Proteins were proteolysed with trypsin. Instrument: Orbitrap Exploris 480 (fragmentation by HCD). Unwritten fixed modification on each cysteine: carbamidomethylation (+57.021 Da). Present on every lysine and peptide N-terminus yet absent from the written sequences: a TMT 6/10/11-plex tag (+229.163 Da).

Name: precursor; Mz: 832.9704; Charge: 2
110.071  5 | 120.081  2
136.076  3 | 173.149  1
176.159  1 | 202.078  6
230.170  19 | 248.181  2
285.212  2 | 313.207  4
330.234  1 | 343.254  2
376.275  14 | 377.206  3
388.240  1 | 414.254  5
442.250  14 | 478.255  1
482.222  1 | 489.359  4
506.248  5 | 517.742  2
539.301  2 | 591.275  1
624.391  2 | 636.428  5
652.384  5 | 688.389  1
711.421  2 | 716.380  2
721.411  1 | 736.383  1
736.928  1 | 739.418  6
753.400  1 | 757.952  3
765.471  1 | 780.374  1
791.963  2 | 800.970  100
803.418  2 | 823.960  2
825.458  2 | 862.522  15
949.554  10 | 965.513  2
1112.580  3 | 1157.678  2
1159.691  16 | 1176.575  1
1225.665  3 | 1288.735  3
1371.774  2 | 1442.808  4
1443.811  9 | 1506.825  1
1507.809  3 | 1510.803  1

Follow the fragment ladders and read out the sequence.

The precursor's neutral mass is 1663.926 Da, given m/z 832.9704 and charge 2+.

y series, read from the C-terminus, beginning at water plus a proton (19.018):
y1 376.275: +357.257 = K(+229.16)
y2 489.359: +113.084 = L/I
y3 636.428: +147.069 = F
y4 765.471: +129.043 = E
y5 862.522: +97.051 = P
y6 949.554: +87.032 = S
y8 1159.691: +210.137 = tentatively L/I + P, order unknown
y9 1288.735: +129.044 = E
Remainder from the last y ion to MH+: 376.20 = M(+15.99) with the terminal +229.16

b series read N-terminus first; origin at a proton (1.007):
b1 377.206: +376.199 = M(+15.99) with the terminal +229.16
b2 506.248: +129.042 = E
b4 716.380: +210.132 = tentatively L/I + P, order unknown
b5 803.418: +87.038 = S
b ion 1176.575: +373.157 = unidentified residues
From the last b ion to the whole peptide (MH+ - H2O): 470.35 = tentatively K(+229.16) + L/I, order unknown

The steps fix M(ox)E<210.132>SPEFLK, where a mass stands for residues that they leave open. L = Leu or Ile.

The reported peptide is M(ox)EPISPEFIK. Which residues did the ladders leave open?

- PI: calculated 210.137, observed 210.132
Peptide mass: 1663.926 Da (calculated).

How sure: almost certain
Peak identities: [(120.081, "imm. F"), (230.170, "tag ion"), (376.275, "y1"), (377.206, "b1"), (442.250, "b2-CH4SO"), (478.255, "a2"), (489.359, "y2"), (506.248, "b2"), (539.301, "b3-CH4SO"), (636.428, "y3"), (652.384, "b4-CH4SO"), (688.389, "a4"), (716.380, "b4"), (739.418, "b5-CH4SO"), (765.471, "y4"), (800.970, "precursor-CH4SO++"), (803.418, "b5"), (823.960, "precursor-H2O++"), (862.522, "y5"), (949.554, "y6"), (965.513, "b7-CH4SO"), (1112.580, "b8-CH4SO"), (1159.691, "y8"), (1176.575, "b8"), (1225.665, "b9-CH4SO"), (1288.735, "y9")]